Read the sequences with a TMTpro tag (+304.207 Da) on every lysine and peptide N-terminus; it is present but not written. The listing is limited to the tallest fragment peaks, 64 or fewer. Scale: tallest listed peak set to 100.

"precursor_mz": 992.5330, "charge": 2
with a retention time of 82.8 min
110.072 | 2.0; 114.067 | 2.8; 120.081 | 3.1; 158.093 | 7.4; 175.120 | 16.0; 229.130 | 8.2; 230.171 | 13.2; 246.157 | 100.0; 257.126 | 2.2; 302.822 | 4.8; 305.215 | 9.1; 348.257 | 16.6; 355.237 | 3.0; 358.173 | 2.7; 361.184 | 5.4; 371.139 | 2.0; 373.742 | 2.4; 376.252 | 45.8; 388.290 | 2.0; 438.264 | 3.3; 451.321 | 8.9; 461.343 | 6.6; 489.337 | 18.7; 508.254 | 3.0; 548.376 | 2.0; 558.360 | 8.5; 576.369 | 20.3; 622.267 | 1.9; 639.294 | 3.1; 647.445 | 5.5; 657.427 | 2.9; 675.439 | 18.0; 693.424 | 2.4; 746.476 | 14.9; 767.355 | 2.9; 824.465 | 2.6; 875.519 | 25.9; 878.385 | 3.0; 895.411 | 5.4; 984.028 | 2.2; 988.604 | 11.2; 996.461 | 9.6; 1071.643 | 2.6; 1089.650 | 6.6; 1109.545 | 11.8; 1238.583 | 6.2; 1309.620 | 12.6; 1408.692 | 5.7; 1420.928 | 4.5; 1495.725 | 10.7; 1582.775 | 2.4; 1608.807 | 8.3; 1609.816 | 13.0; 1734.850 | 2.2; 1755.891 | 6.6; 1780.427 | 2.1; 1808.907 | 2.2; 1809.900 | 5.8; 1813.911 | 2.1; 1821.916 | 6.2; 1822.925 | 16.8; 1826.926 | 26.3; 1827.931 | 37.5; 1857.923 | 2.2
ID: ALSVAELTQQMFDAR
Assignment confidence: 99%
Modifications: only the fixed ones; Cleavages seen: 14 of 14; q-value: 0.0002; Protein match: Tubulin beta-1 chain (Tubb1, A2AQ07); Position in protein: 283-297; Species: Mus musculus; Observed mass: 1983.051 Da; Residues whose order the peaks leave open: none
Fragment matches:
120.081 imm(F)
158.093 y1-NH3
175.120 y1
229.130 y2-NH3
246.157 y2
257.126 internal QQ
305.215 intact tag
348.257 a1
358.173 internal TQQ
361.184 y3
376.252 b1
461.343 a2
489.337 b2
508.254 y4
548.376 a3
558.360 b3-H2O
576.369 b3
622.267 y5-NH3
639.294 y5
647.445 a4
657.427 b4-H2O
675.439 b4
746.476 b5
767.355 y6
875.519 b6
878.385 y7-NH3
895.411 y7
988.604 b7
996.461 y8
1071.643 b8-H2O
1089.650 b8
1109.545 y9
1238.583 y10
1309.620 y11
1408.692 y12
1495.725 y13
1608.807 y14
1609.816 y14 isotope

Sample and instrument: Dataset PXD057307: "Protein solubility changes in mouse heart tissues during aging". Species of origin: Mus musculus. Recorded for this sample: material: heart tissue; fraction: 31. enzyme=trypsin. Instrument and fragmentation method: Q Exactive HF, HCD.